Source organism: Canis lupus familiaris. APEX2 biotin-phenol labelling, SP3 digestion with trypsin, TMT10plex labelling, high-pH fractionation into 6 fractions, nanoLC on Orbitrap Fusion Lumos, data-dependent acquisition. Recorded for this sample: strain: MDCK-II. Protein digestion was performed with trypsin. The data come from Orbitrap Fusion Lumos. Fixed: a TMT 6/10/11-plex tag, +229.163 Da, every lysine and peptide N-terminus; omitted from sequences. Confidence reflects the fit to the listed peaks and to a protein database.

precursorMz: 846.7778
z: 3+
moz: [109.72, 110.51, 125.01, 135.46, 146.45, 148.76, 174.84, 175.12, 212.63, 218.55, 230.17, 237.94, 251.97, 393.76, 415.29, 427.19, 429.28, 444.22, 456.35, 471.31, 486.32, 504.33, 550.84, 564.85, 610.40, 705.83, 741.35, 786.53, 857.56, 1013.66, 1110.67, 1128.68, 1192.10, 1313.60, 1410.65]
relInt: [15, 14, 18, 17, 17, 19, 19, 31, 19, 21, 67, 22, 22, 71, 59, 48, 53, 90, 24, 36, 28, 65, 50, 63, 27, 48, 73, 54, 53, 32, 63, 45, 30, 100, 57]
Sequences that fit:
1. KAQAPSSPPSEASTPAEPGDR (prob. 0.90)
Chemical formula: C102[13C]8H178N28[15N]2O38
Calculated mass: 2537.3127 Da
Cleavages seen: 7 of 20
Labelled peaks: y13+ = 1313.60 | y4+ = 444.22 | y7+ = 741.35 | b3++ = 393.76 | whole tag = 230.17 | b7-H2O+ = 1110.67 | b7++ = 564.85 | y14+ = 1410.65 | b3+ = 786.53 | b4+ = 857.56 | b4++ = 429.28 | y4-NH3+ = 427.19 | y14++ = 705.83 | b7+ = 1128.68 | y1+ = 175.12